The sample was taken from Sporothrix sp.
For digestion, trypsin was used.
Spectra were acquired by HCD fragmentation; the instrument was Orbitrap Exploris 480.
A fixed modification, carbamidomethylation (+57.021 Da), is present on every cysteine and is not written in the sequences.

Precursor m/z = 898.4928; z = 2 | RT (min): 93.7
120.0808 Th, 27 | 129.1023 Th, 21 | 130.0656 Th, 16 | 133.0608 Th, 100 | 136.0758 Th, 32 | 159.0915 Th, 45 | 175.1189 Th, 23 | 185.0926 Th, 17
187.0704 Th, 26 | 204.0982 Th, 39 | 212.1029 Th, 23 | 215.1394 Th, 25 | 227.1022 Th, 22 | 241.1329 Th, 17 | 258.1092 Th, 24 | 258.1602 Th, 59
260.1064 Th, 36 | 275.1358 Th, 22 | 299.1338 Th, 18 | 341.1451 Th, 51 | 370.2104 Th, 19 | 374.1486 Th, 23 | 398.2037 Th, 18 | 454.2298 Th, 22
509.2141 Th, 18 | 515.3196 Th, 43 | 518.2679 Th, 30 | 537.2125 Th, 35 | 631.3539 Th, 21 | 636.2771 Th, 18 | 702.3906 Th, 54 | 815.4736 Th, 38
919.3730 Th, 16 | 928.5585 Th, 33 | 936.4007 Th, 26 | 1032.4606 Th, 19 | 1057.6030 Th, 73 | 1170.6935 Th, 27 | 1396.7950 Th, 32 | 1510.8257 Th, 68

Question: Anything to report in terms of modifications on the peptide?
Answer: No, there is none to report.

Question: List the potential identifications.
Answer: WVGGPEIELIAIATNGR (99%)

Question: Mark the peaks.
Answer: {"175.1189": "y1", "518.2679": "y5", "631.3539": "y6", "702.3906": "y7", "815.4736": "y8", "928.5585": "y9", "1057.6030": "y10", "1170.6935": "y11", "1510.8257": "y15", "258.1602": "a2", "212.1029": "internal-GGP", "341.1451": "internal-GGPE", "159.0915": "immonium W"}

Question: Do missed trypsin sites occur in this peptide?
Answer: Missed cleavages: none.